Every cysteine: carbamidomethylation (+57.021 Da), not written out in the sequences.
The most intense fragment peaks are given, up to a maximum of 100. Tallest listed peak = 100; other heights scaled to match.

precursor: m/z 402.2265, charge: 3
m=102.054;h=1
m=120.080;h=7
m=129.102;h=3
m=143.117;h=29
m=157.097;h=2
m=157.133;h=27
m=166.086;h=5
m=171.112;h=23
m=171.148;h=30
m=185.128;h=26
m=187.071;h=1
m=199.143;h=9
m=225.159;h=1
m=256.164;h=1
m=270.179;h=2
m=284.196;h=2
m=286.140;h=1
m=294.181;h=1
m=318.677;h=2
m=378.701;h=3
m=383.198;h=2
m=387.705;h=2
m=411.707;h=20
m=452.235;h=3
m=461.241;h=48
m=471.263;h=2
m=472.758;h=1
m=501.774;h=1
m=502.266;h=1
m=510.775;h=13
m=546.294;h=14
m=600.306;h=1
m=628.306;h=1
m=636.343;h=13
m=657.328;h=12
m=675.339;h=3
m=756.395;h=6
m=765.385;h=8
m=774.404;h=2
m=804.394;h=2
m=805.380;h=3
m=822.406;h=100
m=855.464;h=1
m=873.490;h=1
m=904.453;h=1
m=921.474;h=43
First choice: IAVVGEGREKF
Confidence: 99%
Next best: none
Molecular formula: C54H89N15O16 | Theoretical neutral mass: 1203.6612 Da | Matched intensity: 93% | Cleavages seen: 8 of 10 | Residues whose order the peaks leave open: G7-E9
Annotated peaks: 822.41 (y_7), 461.24 (y_8^2), 921.47 (y_8), 171.15 (internal-VV-CO), 143.12 (internal-AV-CO), 157.13 (a_2), 185.13 (b_2), 171.11 (internal-AV), 411.71 (y_7^2), 546.29 (y_10^2), 510.78 (y_9^2), 636.34 (y_5), 199.14 (internal-VV), 765.39 (y_6), 120.08 (Imm-F), 166.09 (y_1), 805.38 (y_7-NH3), 129.10 (internal-VG-CO), 452.24 (y_8-H2O^2), 471.26 (internal-GREK), 284.20 (b_3), 318.68 (y_5^2), 270.18 (internal-AVV), 157.10 (internal-VG), 383.20 (y_6^2), 804.39 (y_7-H2O), 294.18 (y_2), 904.45 (y_8-NH3), 187.07 (internal-GE), 256.16 (internal-VVG), 286.14 (internal-VGE), 102.05 (Imm-E), 501.77 (y_9-H2O^2), 502.27 (y_9-NH3^2)

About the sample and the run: The sample under study is from Homo sapiens. These are HCD spectra.